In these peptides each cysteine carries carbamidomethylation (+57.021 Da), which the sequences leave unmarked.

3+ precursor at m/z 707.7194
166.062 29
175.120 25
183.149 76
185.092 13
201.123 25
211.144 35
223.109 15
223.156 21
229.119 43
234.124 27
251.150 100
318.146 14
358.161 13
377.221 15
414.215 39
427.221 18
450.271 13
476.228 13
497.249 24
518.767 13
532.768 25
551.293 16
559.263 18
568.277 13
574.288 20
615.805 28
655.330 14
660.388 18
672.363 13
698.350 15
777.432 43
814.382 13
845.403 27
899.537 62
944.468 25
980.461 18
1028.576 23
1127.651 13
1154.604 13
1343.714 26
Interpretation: LDEPIPISEVEPASEIVKR, 90%
Elemental formula: C94H157N23O32; Calculated monoisotopic mass: 2120.1365 Da; Share of listed intensity explained: 33%; Bonds covered: 8 of 18; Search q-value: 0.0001; Observed mass: 2120.136 Da; Residues the ladder does not order: L1-D2, P4-I5, P6-I7, S8-E9, P12-K18
Peak assignments: y1 at 175.120; a2 at 201.123; b2 at 229.119; b3 at 358.161; int PISE at 427.221; y8++ at 450.271; int PISEVE at 655.330; y12++ at 672.363; y14++ at 777.432; y8 at 899.537; y9 at 1028.576; y10 at 1127.651; y12 at 1343.714

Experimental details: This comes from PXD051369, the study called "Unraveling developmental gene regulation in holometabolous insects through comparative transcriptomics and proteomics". The origin of the sample is Bombyx mori. Sample details: material: whole animal; time: egg, freshly laid (white); stage: egg. The proteins were cleaved with trypsin. Peptides were fragmented with HCD and the spectra were recorded on Orbitrap Exploris 480.